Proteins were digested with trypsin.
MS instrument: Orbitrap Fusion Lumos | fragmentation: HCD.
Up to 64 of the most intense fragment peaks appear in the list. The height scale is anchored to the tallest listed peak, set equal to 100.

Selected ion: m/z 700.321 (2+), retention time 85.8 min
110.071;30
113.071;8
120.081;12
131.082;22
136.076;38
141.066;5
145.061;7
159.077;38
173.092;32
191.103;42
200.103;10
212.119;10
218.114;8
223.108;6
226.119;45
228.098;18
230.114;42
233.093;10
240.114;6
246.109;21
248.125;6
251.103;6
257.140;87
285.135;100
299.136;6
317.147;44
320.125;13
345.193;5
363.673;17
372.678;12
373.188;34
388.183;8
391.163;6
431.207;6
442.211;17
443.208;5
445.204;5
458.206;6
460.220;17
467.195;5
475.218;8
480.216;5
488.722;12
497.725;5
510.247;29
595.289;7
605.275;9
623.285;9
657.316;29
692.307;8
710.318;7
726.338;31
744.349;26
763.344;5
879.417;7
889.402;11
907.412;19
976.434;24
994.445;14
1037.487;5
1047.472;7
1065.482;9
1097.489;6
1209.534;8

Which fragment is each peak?
y2 = 191.10; y3 = 248.13; b2 = 285.14; b4 = 510.25; b5 = 657.32; b6 = 744.35; b6^2+ = 372.68; b7 = 907.41; b8 = 994.45; b8^2+ = 497.73; b9 = 1065.48; b11 = 1209.53; b11^2+ = 605.28; y2-H2O = 173.09; y3-H2O = 230.11; y4-H2O = 317.15; y5-H2O = 388.18; y6-H2O = 475.22; y11-H2O = 1097.49; b6-H2O = 726.34; b6-H2O^2+ = 363.67; b7-H2O = 889.40; b7-H2O^2+ = 445.20; b8-H2O = 976.43; b8-H2O^2+ = 488.72; b9-H2O = 1047.47; a2 = 257.14; a7 = 879.42; a9 = 1037.49; internal-SA-CO = 131.08; internal-SA-H2O = 141.07; internal-SG = 145.06; internal-SA = 159.08; internal-SY-CO = 223.11; internal-PQ = 226.12; internal-SAS-H2O = 228.10; internal-SY-H2O = 233.09; internal-SAS = 246.11; internal-SY = 251.10; internal-FPQ = 373.19; internal-PQFS = 460.22; internal-PQFSY = 623.29; internal-PQFSYS = 710.32; immonium H = 110.07; immonium F = 120.08; immonium Y = 136.08

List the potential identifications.
1. HFPQFSYSASGTA 0.99

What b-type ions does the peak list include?
b2, b4, b5, b6, b7, b8, b9 and b11.

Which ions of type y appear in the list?
y2 and y3.